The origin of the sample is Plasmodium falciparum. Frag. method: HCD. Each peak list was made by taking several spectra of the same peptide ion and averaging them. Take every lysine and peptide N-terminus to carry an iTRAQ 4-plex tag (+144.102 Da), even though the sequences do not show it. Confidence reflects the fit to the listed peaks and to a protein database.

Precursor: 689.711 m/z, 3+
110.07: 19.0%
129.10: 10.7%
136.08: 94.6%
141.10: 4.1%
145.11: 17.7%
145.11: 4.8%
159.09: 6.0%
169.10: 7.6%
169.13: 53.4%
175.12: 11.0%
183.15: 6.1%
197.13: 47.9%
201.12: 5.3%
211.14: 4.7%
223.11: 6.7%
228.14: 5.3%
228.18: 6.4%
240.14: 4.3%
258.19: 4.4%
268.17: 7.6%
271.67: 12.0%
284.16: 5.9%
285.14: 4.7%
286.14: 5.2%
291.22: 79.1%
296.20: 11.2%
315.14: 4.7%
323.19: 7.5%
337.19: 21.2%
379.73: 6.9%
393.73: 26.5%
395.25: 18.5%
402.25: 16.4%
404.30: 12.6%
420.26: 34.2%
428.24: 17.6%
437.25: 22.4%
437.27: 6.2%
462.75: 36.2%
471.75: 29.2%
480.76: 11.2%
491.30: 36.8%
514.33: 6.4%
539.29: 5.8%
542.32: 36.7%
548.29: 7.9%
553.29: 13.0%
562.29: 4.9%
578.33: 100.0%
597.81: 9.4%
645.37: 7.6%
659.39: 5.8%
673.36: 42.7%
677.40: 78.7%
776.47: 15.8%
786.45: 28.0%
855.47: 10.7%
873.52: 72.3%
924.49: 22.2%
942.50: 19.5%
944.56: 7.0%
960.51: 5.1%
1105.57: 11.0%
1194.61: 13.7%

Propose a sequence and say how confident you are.
IHFMLSSYAPVVSAEK, probability 0.99

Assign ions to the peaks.
578.33 [y4], 136.08 [imm. Y], 291.22 [y1], 677.40 [y5], 873.52 [y7], 169.13 [int. PV-CO], 197.13 [int. PV], 673.36 [b4], 491.30 [y3], 542.32 [b3], 420.26 [y2], 471.75 [b7-H2O²⁺], 786.45 [b5], 393.73 [b5²⁺], 437.25 [b6²⁺], 337.19 [b4²⁺], 942.50 [b7-H2O], 110.07 [imm. H], 395.25 [b2], 145.11 [cleaved tag], 428.24 [b6-H2O²⁺], 402.25 [y2-H2O], 776.47 [y6], 1194.61 [b9], 553.29 [b8-H2O²⁺], 271.67 [b3²⁺], 296.20 [int. PVV], 480.76 [b7²⁺], 1105.57 [b8-H2O], 855.47 [b6-H2O], 597.81 [b9²⁺], 169.10 [int. AP], 645.37 [a4], 268.17 [int. APV], 944.56 [y8], 379.73 [y6-H2O²⁺], 514.33 [a3], 437.27 [y7²⁺], 659.39 [y5-H2O], 201.12 [int. LS], 960.51 [b7], 562.29 [b8²⁺], 285.14 [int. HF], 258.19 [b1], 141.10 [int. AP-CO]

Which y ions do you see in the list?
y1, y2, y3, y4, y5, y6, y7 and y8.

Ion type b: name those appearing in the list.
b1, b2, b3, b4, b5, b6, b7, b8 and b9.